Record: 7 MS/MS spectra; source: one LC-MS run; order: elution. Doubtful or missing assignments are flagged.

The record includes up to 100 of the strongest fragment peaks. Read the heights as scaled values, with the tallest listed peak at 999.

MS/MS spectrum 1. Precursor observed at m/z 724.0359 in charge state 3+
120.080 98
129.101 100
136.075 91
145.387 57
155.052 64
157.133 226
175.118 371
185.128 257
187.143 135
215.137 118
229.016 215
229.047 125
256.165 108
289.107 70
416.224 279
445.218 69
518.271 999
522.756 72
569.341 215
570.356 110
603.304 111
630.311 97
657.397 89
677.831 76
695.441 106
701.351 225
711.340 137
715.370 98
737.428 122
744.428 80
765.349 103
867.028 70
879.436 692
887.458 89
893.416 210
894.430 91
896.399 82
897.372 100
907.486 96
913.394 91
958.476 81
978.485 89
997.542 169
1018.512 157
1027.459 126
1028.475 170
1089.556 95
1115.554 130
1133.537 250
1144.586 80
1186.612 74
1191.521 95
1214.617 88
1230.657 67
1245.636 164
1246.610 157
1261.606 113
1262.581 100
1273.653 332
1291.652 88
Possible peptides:
- RGTGYTEQLQQYSSPGLGVK via the M+1 peak [0.90]
Modified residues: none; Chemical formula: C94H149N27O32; Theoretical neutral mass: 2168.0862 Da; Protein's organism: Homo sapiens; Precursor neutral mass: 2169.086 Da (M+1 peak)
Peaks accounted for: {"y6": 570.356, "y7 +S": 657.397, "y8 +S": 744.428, "y9 +Y": 907.486, "y10 2+ +Q": 518.271, "y18 2+": 978.485, "b7": 765.349, "b8 +Q": 893.416, "y1-H2O": 129.101, "y10-NH3": 1018.512, "imm(Y)": 136.075}

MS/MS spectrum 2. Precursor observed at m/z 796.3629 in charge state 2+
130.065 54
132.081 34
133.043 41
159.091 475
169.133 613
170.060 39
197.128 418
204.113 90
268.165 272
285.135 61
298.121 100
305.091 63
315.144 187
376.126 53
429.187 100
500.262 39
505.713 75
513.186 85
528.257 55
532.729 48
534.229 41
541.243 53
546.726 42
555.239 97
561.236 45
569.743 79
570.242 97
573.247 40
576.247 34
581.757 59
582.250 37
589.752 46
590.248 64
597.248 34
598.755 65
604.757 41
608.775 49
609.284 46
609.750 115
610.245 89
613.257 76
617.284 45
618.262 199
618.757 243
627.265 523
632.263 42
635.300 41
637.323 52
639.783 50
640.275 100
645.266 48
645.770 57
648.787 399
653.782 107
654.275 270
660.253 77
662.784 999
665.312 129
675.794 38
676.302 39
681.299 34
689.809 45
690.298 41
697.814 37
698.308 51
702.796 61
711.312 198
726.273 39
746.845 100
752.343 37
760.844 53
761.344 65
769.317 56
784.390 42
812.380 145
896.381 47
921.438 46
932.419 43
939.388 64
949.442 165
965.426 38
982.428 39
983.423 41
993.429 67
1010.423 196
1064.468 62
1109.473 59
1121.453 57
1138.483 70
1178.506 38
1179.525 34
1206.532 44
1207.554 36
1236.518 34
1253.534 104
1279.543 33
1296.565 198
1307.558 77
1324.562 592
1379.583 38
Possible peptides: unassigned
Precursor neutral mass: 1590.711 Da

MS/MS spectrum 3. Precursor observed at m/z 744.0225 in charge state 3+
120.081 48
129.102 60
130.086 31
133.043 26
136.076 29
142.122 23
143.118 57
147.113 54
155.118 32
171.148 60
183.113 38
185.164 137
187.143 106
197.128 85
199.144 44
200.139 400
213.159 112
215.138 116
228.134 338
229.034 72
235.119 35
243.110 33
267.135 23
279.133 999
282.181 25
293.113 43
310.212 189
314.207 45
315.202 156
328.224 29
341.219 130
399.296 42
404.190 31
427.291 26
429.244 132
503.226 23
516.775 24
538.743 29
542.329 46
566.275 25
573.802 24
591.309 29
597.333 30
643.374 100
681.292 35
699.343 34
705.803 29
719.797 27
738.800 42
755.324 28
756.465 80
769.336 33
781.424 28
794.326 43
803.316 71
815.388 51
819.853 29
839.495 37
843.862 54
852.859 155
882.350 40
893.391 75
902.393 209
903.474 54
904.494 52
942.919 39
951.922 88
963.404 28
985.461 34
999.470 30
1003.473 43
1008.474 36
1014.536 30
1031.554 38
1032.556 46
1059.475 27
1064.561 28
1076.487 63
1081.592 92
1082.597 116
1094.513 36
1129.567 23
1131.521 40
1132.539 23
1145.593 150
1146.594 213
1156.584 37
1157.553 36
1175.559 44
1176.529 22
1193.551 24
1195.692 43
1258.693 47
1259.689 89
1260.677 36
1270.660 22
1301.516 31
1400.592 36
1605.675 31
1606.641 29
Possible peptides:
- LTLVVVEDDDQGREQEHTF [0.99]
Modified residues: none; Chemical formula: C95H148N26O36; Theoretical neutral mass: 2229.0550 Da; Protein's organism: Homo sapiens; Precursor neutral mass: 2229.046 Da
Peaks accounted for: {"y2 +TF": 267.135, "y3 +H": 404.190, "y8": 1003.473, "y9 +Q": 1131.521, "y11 2+ +DD": 681.292, "y12 2+ +D": 738.800, "y13 2+ +E": 803.316, "y14 2+ +V": 852.859, "y15 2+ +V": 902.393, "y16 2+ +V": 951.922, "y17 2+ +L": 1008.474, "b2 +LT": 215.138, "b3 +L": 328.224, "b4 +V": 427.291, "y8-H2O": 985.461, "y13-H2O 2+": 794.326, "y14-H2O 2+": 843.862, "y15-H2O 2+": 893.391, "y16-H2O 2+": 942.919, "y17-H2O 2+": 999.470, "b2-H2O": 197.128, "b3-H2O": 310.212, "a2": 187.143, "a4": 399.296, "internal TLV": 314.207, "imm(F)": 120.081}

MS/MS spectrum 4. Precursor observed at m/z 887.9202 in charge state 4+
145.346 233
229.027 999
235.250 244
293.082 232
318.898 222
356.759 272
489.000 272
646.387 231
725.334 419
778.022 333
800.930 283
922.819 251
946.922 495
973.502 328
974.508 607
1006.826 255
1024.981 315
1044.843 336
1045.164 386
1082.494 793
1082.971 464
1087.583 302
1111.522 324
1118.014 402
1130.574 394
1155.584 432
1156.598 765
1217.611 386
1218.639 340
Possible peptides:
- DTSLDFRPVVSPAN(deam)GVEGVRVDQDDDQDSSSLK [0.85]
- anything else [0.15]
Modified residues: deamidation on N14; Chemical formula: C147H234N42O60; Theoretical neutral mass: 3547.6550 Da; Protein's organism: Homo sapiens; Precursor neutral mass: 3547.652 Da
Peaks accounted for: {"y17 2+": 946.922, "y19 2+ +GV": 1024.981, "y20 2+ +N(deam)": 1082.494, "y21 2+ +A": 1118.014, "y22 3+ +P": 778.022, "y29 3+": 1044.843, "y31 3+ +SL": 1111.522, "b10": 1130.574, "b11 +S": 1217.611, "b22 2+": 1156.598}

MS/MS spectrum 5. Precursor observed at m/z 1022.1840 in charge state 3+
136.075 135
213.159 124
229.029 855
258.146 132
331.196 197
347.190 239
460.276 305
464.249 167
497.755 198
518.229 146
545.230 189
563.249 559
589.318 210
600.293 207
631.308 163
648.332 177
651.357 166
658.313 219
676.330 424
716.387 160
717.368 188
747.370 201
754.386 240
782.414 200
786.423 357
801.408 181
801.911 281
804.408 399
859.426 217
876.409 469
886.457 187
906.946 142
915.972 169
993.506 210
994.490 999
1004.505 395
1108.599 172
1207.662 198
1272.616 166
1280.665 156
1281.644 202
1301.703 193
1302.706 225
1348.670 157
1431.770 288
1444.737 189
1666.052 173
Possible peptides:
- NLVHGPPAPPQVGADGLYSSLPN(deam)GLGGPPER [0.90]
Modified residues: deamidation on N23; Chemical formula: C136H210N38O43; Theoretical neutral mass: 3063.5414 Da; Protein's organism: Homo sapiens; Precursor neutral mass: 3063.530 Da
Peaks accounted for: {"y8": 782.414, "y10 +PN(deam)": 994.490, "y10 2+": 497.755, "y13 +SSL": 1281.644, "y26 2+": 1272.616, "b8": 786.423, "b11 +PPQ": 1108.599, "b12 +V": 1207.662, "b16 2+": 754.386, "b15-NH3 2+": 717.368, "b17-H2O 2+": 801.911, "imm(Y)": 136.075}

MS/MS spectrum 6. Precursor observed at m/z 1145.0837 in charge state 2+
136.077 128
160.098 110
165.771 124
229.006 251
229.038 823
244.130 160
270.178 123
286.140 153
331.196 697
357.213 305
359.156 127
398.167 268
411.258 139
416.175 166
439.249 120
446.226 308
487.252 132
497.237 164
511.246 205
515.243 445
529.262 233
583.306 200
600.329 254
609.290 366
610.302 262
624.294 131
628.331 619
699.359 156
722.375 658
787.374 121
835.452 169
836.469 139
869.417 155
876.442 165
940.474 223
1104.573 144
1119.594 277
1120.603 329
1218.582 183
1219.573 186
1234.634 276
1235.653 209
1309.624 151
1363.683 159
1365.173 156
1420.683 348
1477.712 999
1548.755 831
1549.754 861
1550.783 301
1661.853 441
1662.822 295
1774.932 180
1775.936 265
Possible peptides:
- GDVSGVLIAGGEN(deam)GNIILYDPSK [0.85]
- GDVSGVLIAGGENGN(deam)IILYDPSK [0.10]
The peaks do not settle the modification site.
Modified residues: deamidation on N13; Chemical formula: C100H161N25O36; Theoretical neutral mass: 2288.1536 Da; Protein's organism: Homo sapiens; Precursor neutral mass: 2288.153 Da
Peaks accounted for under the best match: {"y3 +PSK": 331.196, "y4 +D": 446.226, "y5 +Y": 609.290, "y6 +L": 722.375, "y7 +I": 835.452, "y10 +GNI": 1119.594, "y11 +N(deam)": 1234.634, "y12 +E": 1363.683, "y13 +G": 1420.683, "y14 +G": 1477.712, "y15 +A": 1548.755, "y16 +I": 1661.853, "y17 +L": 1774.932, "b4": 359.156, "b5 +G": 416.175, "b6 +V": 515.243, "b7 +L": 628.331, "b5-H2O": 398.167, "b6-H2O": 497.237, "b17-NH3": 1550.783, "a3": 244.130, "a6": 487.252, "internal SGVL": 357.213, "imm(Y)": 136.077, "y10 M+1": 1120.603, "y15 M+1": 1549.754, "y17 M+1": 1775.936}

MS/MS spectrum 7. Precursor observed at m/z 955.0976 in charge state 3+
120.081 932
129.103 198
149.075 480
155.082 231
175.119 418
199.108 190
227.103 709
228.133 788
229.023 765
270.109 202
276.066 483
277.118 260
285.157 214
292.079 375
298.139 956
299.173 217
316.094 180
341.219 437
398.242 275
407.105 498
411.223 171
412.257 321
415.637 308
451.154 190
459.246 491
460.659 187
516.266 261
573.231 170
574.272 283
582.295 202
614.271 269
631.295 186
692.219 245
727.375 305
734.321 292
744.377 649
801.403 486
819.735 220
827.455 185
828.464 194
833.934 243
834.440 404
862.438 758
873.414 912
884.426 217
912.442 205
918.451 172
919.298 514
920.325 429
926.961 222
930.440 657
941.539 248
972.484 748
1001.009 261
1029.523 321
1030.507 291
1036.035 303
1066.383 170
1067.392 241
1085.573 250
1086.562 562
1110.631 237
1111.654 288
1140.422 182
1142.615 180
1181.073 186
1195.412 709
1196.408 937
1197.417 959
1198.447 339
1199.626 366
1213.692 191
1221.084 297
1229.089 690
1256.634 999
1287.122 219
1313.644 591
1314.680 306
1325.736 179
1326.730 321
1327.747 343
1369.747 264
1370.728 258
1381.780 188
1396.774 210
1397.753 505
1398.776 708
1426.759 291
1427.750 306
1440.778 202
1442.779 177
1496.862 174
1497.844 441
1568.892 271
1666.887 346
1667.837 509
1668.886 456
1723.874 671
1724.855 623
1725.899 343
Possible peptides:
- MC(cam)DPGMTAFEPE(cam)ALGNLVEGLDFHR [0.55]
- MC(cam)DPGMTAFEPEALGNLVEGLDFH(cam)R [0.05]
- anything else [0.40]
The peaks do not settle the modification site.
Precursor neutral mass: 2862.271 Da
Peaks accounted for under the best match: {"y1 +R": 175.119, "y3 +FH": 459.246, "y4 +D": 574.272, "y6 +GL": 744.377, "y7 +E": 873.414, "y8 +V": 972.484, "y9 +L": 1085.573, "y10 +N": 1199.626, "y11 +G": 1256.634, "y13 +AL": 1440.778, "y15 +PE(cam)": 1723.874, "y15 2+": 862.438, "y16 2+ +E": 926.961, "y22 2+": 1229.089, "y22 3+": 819.735, "b2 +MC(cam)": 292.079, "b3 +D": 407.105, "b6 +PGM": 692.219, "b10": 1140.422, "y16-NH3 2+": 918.451, "internal DPG": 270.109, "internal LGN": 285.157, "internal LGNL": 398.242, "imm(F)": 120.081}

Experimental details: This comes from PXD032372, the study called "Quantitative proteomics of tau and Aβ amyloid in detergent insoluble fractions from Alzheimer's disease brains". The biological source of the sample is Homo sapiens. Sample conditions: material: frontal cortex; clinical group: Alzheimer's disease. The digesting enzyme was trypsin. Fragmentation by HCD; spectra measured on Orbitrap Eclipse.